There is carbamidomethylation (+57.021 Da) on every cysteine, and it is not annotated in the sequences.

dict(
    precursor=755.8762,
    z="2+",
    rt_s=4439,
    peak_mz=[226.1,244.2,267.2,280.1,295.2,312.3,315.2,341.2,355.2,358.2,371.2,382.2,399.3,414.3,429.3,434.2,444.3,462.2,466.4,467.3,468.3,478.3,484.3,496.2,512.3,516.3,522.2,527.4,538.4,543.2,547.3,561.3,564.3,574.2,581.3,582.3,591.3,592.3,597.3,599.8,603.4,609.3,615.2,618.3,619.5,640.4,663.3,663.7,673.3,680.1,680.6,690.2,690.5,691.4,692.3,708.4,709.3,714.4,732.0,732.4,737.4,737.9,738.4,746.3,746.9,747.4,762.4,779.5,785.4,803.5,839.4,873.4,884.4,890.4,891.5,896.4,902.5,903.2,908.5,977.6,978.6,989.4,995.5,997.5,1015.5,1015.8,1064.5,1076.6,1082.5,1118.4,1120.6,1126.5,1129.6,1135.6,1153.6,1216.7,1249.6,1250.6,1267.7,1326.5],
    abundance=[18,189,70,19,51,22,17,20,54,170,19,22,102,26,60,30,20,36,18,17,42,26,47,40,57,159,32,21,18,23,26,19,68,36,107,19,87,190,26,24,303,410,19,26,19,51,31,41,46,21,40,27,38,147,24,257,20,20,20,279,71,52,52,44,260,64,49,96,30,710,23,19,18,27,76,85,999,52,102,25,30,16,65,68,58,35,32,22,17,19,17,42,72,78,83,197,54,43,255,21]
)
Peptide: FFSNIVAESSANPK (prob. 99%)
PTMs: none
Formula: C68H103N17O22
Calculated monoisotopic mass: 1509.7464 Da
Mass error: -5.6 ppm
Intensity explained: 76%
Taxon: Prymnesium parvum
Residues the ladder does not order: P13-K14
Peak identities: 902.5 y9 | 803.5 y8 | 609.3 b5 | 603.4 y6 | 732.4 y7 | 746.9 p-18^2 | 708.4 b6 | 1267.7 b12 | 1216.7 y12 | 592.3 b5-17 | 244.2 y2 | 358.2 y3 | 516.3 y5 | 691.4 b6-17 | 581.3 a5 | 908.5 b8 | 779.5 b7 | 591.3 b5-18 | 1153.6 b11 | 1135.6 b11-18 | 891.5 b8-17 | 1129.6 y11 | 267.2 a2 | 997.5 y10-18 | 995.5 b9 | 429.3 y4 | 1015.5 y10 | 1249.6 b12-18 | 295.2 b2 | 762.4 b7-17 | 468.3 a4 | 496.2 b4 | 690.5 b6-18 | 1064.5 b10-18 | 785.4 y8-18 | 890.4 b8-18 | 478.3 b4-18 | 692.3 b6-17 isotope | 382.2 b3 | 714.4 y7-18 | 709.3 b6 isotope | 341.2 y3-17 | 1082.5 b10

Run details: Organism(s): Prymnesium parvum. Sample details: strain: 12B1; material: lyophilized cell pellet; extract: tryptic peptides (urea/SDS lysate). Enzymatic digestion was performed using trypsin. For these measurements the instrument was Orbitrap Fusion and fragmentation was done by CID. Low-resolution MS/MS; allow 0.5 m/z on fragment masses.